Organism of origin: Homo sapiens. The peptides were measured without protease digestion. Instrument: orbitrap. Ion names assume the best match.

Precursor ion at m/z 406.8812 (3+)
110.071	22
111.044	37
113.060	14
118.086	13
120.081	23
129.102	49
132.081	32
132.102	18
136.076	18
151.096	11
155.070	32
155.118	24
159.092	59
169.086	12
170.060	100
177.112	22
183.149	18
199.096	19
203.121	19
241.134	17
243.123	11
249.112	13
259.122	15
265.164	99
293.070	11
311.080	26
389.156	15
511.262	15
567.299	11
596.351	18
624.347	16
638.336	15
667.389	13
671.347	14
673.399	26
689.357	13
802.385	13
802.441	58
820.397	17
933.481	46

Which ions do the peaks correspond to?
Imm-W	159.092
y6+	802.441
y7+	933.481
y5+	673.399
y1+	132.102

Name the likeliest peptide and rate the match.
WVMEQRKEL [99%]